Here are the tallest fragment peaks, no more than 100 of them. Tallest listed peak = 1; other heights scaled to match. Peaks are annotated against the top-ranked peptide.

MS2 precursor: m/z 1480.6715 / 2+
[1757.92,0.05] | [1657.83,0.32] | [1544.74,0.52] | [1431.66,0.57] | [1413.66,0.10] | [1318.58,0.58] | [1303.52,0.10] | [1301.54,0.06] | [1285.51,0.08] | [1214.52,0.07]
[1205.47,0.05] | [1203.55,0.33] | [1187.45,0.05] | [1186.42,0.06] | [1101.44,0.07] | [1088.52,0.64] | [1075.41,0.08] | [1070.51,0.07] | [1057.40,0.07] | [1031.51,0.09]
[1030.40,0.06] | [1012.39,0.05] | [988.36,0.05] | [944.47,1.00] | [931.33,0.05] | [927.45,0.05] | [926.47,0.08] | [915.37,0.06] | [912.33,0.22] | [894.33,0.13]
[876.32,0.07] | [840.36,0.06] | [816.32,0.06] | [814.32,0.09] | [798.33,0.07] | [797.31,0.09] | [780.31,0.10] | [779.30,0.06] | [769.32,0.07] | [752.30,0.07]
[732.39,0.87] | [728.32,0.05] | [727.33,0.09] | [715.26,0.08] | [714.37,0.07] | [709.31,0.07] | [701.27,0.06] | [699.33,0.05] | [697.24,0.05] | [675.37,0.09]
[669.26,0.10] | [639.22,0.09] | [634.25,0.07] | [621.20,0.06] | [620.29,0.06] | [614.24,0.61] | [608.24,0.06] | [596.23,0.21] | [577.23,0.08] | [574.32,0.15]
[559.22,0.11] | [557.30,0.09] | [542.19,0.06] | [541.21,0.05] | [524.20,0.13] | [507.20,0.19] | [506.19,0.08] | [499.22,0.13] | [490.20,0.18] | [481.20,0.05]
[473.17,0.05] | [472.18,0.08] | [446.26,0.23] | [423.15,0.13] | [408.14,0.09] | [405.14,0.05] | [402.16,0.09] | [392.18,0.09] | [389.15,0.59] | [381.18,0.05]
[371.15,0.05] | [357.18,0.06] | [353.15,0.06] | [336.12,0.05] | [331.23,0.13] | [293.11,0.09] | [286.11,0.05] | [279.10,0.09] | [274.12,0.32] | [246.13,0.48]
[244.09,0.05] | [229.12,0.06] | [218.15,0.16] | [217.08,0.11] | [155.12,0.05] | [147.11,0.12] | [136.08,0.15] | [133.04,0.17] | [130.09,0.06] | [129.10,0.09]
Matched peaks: 129.10 [y1-H2O]; 130.09 [y1-NH3]; 133.04 [a1]; 136.08 [imm. Y]; 147.11 [y1]; 217.08 [int(DT)]; 218.15 [y2]; 229.12 [int(LD)]; 244.09 [int(QD)]; 246.13 [a2]; 274.12 [b2]; 279.10 [int(YD)]; 293.11 [int(YE)]; 331.23 [y3]; 336.12 [int(GYD)]; 357.18 [int(QDI)]; 389.15 [b3]; 392.18 [int(YEV)]; 402.16 [int(DGTQ)]; 408.14 [int(DYE)]; 423.15 [int(SGYD)]; 446.26 [y4]; 472.18 [b4-H2O]; 490.20 [b4]; 557.30 [y5-NH3]; 559.22 [b5-H2O]; 574.32 [y5]; 577.23 [b5]; 614.24 [int(PDGTQD)]; 634.25 [b6]; 675.37 [y6]; 714.37 [y7-H2O]; 732.39 [y7]; 769.32 [a7]; 779.30 [b7-H2O]; 797.31 [b7]; 894.33 [b8-H2O]; 926.47 [y9-H2O]; 927.45 [y9-NH3]; 944.47 [y9]; 1070.51 [y11-H2O]; 1075.41 [b9]; 1088.52 [y11]; 1203.55 [y12]; 1285.51 [b11-H2O]; 1301.54 [y13-NH3]; 1303.52 [b11]; 1318.58 [y13]; 1413.66 [y14-H2O]; 1431.66 [y14]; 1544.74 [y15]; 1657.83 [y16]
Proposed sequence: C[Carbamidomethyl]LDTSGYDYEVIIIDDGSPDGTQDIAK
Posterior probability: 0.99
Modified residues: carbamidomethylation on C1
Monoisotopic mass: 2959.3281 Da
Backbone bonds with an ion: 21 of 26
Source protein: Dolichol-phosphate mannosyltransferase subunit 1 (LOC118277127, A0A2H1V4Q7)

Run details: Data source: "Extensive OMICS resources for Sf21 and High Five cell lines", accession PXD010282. Species in the dataset: Spodoptera frugiperda and Trichoplusia ni. The sample: strain: Sf21; material: cells; extract: tryptic peptides, high pH reversed-phase prefractionated; method: MaxQuant Andromeda peak list, HCD FTMS. The protein sample was treated with trypsin for digestion. The peak lists were processed by MaxQuant, which moves fragments of known charge to their 1+ m/z.